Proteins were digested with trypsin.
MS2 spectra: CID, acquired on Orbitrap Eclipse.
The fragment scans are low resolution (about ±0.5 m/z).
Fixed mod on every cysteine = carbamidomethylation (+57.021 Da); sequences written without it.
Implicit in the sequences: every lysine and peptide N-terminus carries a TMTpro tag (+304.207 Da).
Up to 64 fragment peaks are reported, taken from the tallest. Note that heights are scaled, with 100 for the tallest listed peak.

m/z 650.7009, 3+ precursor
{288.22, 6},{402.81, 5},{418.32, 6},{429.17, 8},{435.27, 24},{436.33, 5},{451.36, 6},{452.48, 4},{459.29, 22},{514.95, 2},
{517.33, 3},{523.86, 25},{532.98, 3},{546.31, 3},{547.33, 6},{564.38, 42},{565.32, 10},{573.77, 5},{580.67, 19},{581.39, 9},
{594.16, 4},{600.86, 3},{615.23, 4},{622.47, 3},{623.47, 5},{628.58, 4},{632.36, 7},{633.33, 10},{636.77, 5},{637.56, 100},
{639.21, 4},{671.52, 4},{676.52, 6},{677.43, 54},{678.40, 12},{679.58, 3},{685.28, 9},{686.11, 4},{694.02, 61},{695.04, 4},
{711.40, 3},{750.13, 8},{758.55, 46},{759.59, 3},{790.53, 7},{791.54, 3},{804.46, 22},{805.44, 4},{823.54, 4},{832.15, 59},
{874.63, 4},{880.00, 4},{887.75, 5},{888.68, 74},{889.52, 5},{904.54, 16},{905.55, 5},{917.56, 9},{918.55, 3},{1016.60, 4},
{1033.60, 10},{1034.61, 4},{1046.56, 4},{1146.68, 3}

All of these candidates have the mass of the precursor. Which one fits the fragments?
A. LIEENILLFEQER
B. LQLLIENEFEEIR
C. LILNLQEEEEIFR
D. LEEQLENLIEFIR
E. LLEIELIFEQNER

D, sequence LEEQLENLIEFIR.

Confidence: 99%
Fragment annotation:
y2 +IR: 288.22
y3 +F: 435.27
y4 +E: 564.38
y5 +I: 677.43
y6 +L: 790.53
y7 +N: 904.54
y8 +E: 1033.60
y8++: 517.33
y9 +L: 1146.68
y9++: 573.77
b1 +L: 418.32
b3 +EE: 676.52
b4 +Q: 804.46
b5 +L: 917.56
b5++: 459.29
b6 +E: 1046.56
b6++: 523.86
b7++ +N: 580.67
b8++ +L: 637.56
b9++ +I: 694.02
b10++ +E: 758.55
b11++ +F: 832.15
b12++ +I: 888.68
y4-H2O: 546.31
y8-NH3: 1016.60
y3 isotope: 436.33
y4 isotope: 565.32
y5 isotope: 678.40
y6 isotope: 791.54
b4 isotope: 805.44
y7 isotope: 905.55
b5 isotope: 918.55
y8 isotope: 1034.61